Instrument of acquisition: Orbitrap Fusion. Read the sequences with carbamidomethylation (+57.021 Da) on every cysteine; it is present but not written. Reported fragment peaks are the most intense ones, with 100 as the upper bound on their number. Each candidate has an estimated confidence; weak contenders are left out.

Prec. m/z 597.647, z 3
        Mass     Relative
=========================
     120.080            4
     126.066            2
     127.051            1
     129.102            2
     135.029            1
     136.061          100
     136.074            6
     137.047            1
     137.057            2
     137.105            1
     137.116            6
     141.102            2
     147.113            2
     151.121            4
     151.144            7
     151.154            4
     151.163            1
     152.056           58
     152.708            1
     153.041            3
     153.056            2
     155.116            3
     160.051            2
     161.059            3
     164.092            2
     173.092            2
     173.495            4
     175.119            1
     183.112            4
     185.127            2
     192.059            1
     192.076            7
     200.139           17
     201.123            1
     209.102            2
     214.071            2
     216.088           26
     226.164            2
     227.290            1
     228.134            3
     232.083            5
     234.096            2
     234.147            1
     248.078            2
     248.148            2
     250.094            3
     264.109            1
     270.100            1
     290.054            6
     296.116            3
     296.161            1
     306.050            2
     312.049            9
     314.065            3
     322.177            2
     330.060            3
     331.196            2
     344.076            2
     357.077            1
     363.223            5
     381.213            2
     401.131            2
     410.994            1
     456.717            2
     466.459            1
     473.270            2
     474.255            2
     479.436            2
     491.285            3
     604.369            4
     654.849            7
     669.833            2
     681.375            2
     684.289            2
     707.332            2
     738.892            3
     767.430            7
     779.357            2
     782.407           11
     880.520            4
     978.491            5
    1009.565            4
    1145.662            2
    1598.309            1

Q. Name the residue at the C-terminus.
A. Lysine [K].

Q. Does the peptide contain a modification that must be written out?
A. Yes, the following: a heavy SILAC label on K7 and a heavy SILAC label on K15.

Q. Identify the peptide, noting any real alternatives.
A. NLSDSEK[+8.0142]ELYIQHAK[+8.0142]
Certainty: 99%
Runners-up: none

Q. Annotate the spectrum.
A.
a2+ 200.14
y6+ 767.43
imm. Y 136.07
y1-H2O+ 137.12
y3+ 363.22
y7+ 880.52
y8+ 1009.57
y5+ 604.37
y4+ 491.29
b2+ 228.13
y12++ 738.89
y11++ 681.38
y2+ 226.16
y9+ 1145.66
y4-NH3+ 474.26
y4-H2O+ 473.27

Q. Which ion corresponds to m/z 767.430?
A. The peak at m/z 767.430 is y6+: the last 6 residues (YIQHAK), charge 1+.